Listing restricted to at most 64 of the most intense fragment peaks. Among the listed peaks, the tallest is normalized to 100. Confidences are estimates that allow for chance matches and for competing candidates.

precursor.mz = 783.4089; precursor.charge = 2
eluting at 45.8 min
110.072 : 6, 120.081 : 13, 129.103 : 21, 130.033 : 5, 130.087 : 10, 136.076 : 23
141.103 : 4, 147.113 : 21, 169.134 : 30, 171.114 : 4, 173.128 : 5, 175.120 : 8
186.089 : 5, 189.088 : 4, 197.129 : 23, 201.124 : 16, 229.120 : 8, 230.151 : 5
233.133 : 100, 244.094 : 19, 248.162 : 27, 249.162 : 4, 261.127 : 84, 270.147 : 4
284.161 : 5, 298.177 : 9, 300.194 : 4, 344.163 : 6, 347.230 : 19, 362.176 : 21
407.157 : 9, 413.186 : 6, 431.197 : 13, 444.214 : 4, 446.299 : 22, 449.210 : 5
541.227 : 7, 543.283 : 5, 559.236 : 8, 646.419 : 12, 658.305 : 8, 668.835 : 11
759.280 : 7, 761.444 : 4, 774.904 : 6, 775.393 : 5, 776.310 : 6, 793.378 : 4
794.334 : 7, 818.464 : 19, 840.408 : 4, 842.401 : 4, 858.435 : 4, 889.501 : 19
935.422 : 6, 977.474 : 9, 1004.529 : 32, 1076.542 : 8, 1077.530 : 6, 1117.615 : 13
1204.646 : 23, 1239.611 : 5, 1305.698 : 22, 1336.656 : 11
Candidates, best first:
1. M(ox)LTSLDAGDSIVVTK (99%)
Modified residues: oxidation on M1
Precursor mass error: +0.9 ppm
Backbone bonds with an ion: 12 of 14
Neutral mass: 1564.803 Da
Residues the ladder does not order: M1-L2, S10-I11
Fragment annotation:
110.072 : 6 "n/a", 120.081 : 13 "n/a", 129.103 : 21 "y1-H2O+", 130.033 : 5 "n/a", 130.087 : 10 "y1-NH3+", 136.076 : 23 "n/a"
141.103 : 4 "n/a", 147.113 : 21 "y1+", 169.134 : 30 "n/a", 171.114 : 4 "n/a", 173.128 : 5 "SL-CO internal", 175.120 : 8 "n/a"
186.089 : 5 "n/a", 189.088 : 4 "TS internal", 197.129 : 23 "b2-CH4SO+", 201.124 : 16 "SL internal", 229.120 : 8 "LD internal", 230.151 : 5 "y2-H2O+"
233.133 : 100 "a2+", 244.094 : 19 "DAG internal", 248.162 : 27 "y2+", 249.162 : 4 "n/a", 261.127 : 84 "b2+", 270.147 : 4 "n/a"
284.161 : 5 "n/a", 298.177 : 9 "b3-CH4SO+", 300.194 : 4 "SIV internal", 344.163 : 6 "b3-H2O+", 347.230 : 19 "y3+", 362.176 : 21 "b3+"
407.157 : 9 "n/a", 413.186 : 6 "n/a", 431.197 : 13 "b4-H2O+", 444.214 : 4 "n/a", 446.299 : 22 "y4+", 449.210 : 5 "b4+"
541.227 : 7 "n/a", 543.283 : 5 "n/a", 559.236 : 8 "n/a", 646.419 : 12 "y6+", 658.305 : 8 "n/a", 668.835 : 11 "n/a"
759.280 : 7 "n/a", 761.444 : 4 "y7+", 774.904 : 6 "p-NH3++", 775.393 : 5 "n/a", 776.310 : 6 "n/a", 793.378 : 4 "n/a"
794.334 : 7 "n/a", 818.464 : 19 "y8+", 840.408 : 4 "n/a", 842.401 : 4 "n/a", 858.435 : 4 "n/a", 889.501 : 19 "y9+"
935.422 : 6 "n/a", 977.474 : 9 "n/a", 1004.529 : 32 "y10+", 1076.542 : 8 "n/a", 1077.530 : 6 "n/a", 1117.615 : 13 "y11+"
1204.646 : 23 "y12+", 1239.611 : 5 "n/a", 1305.698 : 22 "y13+", 1336.656 : 11 "n/a"

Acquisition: For digestion, trypsin was used. Note that fragmentation was by HCD.